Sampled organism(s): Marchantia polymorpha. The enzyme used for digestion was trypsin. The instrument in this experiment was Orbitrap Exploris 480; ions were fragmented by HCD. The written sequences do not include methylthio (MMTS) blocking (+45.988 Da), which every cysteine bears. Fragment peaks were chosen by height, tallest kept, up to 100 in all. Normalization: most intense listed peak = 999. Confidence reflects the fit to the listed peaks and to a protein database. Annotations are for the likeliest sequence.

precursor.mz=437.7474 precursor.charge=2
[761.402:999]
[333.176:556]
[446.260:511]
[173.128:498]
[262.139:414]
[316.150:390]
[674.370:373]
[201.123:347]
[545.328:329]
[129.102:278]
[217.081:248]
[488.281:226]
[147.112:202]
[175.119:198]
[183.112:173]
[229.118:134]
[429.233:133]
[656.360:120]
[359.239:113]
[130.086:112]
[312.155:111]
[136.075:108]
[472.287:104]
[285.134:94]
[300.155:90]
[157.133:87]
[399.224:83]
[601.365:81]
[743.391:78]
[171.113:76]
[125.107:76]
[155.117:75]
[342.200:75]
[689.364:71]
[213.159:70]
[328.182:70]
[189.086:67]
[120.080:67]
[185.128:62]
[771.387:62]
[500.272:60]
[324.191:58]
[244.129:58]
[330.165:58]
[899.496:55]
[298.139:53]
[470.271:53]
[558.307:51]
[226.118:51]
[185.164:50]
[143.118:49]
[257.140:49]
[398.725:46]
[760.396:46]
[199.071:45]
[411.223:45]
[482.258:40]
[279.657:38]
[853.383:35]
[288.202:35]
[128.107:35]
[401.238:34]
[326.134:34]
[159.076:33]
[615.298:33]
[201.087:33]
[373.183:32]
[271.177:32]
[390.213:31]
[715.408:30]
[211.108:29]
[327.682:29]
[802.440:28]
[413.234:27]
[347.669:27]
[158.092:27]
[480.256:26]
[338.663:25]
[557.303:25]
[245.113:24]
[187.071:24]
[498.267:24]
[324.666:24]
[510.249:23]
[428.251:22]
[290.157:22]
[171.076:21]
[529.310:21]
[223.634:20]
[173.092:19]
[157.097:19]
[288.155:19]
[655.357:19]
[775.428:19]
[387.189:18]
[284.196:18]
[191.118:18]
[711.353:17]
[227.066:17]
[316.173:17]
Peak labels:
y_1 +K	147.112
y_2 +D	262.139
y_3 +A	333.176
y_4 +L	446.260
y_4++	223.634
y_5 +V	545.328
y_6 +E	674.370
y_7 +S	761.402
b_2 +LS	201.123
b_3 +E	330.165
b_4 +V	429.233
y_1-H2O	129.102
y_1-NH3	130.086
y_2-H2O	244.129
y_2-NH3	245.113
y_3-NH3	316.150
y_4-H2O	428.251
y_6-H2O	656.360
y_7-H2O	743.391
b_2-H2O	183.112
b_3-H2O	312.155
b_4-H2O	411.223
a_2	173.128
a_4	401.238
internal LA-CO	157.133
internal AD-CO	159.076
internal LA	185.128
internal VL-CO	185.164
internal AD	187.071
internal SE-CO	189.086
internal SE-H2O	199.071
internal EV-H2O	211.108
internal VL	213.159
internal SE	217.081
internal EV	229.118
internal VLA	284.196
internal LAD	300.155
internal EVL-H2O	324.191
internal EVL	342.200
internal VLAD	399.224
Possible peptides:
* LSEVLADK (secure, 99%)
Mods: none; Molecular formula: C38H67N9O14; Error: -0.6 ppm; Explained intensity: 71%; Bond coverage: 7 of 7; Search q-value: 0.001; From protein: Lipid-A-disaccharide synthase (AXG93_4698s1310, A0A176VHY0); Protein's organism: Marchantia polymorpha; Neutral mass: 873.480 Da; Residues the ladder does not order: none